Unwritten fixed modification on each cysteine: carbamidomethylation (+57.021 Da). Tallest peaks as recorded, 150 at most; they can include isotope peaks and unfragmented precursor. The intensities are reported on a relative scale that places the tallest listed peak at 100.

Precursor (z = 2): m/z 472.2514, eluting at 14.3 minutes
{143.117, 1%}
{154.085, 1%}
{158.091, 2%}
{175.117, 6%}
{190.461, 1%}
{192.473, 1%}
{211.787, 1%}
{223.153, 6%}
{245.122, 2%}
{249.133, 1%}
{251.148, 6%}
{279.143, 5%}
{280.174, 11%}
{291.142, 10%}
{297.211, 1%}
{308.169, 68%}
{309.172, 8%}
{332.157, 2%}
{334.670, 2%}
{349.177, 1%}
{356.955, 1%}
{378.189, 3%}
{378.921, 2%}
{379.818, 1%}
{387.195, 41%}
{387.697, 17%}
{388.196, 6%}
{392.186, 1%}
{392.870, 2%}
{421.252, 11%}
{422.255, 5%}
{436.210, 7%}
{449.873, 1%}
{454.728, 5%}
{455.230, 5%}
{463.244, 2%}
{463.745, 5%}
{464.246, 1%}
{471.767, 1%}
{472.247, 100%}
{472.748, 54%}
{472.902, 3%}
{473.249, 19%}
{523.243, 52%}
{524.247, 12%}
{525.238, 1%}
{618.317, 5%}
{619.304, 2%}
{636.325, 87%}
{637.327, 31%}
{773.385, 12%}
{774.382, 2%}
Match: [Acetyl]-KHLSSSSR
Posterior probability: 0.99
Elemental formula: C38H66N14O14
Error: -0.0 ppm
Share of listed intensity explained: 93%
Protein: Protein FAM76A (FAM76A, Q8TAV0)
Residues: 144-151
Residues the ladder does not order: none
Annotation:
175.117	y1
349.177	y3
436.210	y4
523.243	y5
636.325	y6
773.385	y7
387.195	y7^2+
308.169	b2
421.252	b3
158.091	y1-NH3
245.122	y2-NH3
332.157	y3-NH3
618.317	y6-H2O
619.304	y6-NH3
378.189	y7-H2O^2+
291.142	b2-NH3
143.117	a1
280.174	a2
463.244	prec-H2O^2+
472.247	prec^2+
223.153	internal HL-CO
251.148	internal HL
309.172	b2 isotope
387.697	y7^2+ isotope
388.196	y7^2+ 2nd isotope
422.255	b3 isotope
472.748	prec^2+ isotope
473.249	prec^2+ 2nd isotope
524.247	y5 isotope
637.327	y6 isotope
774.382	y7 isotope

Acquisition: The sample was sourced from Homo sapiens. Protein amino groups acetylated, ubiquitin removed by USP2 catalytic core, freed lysine amines chemically tagged; ubiquitinated peptides isolated by COFRADIC fractionation; LC-MS/MS on Q Exactive. Cleaved with trypsin. The experiment used HCD for fragmentation.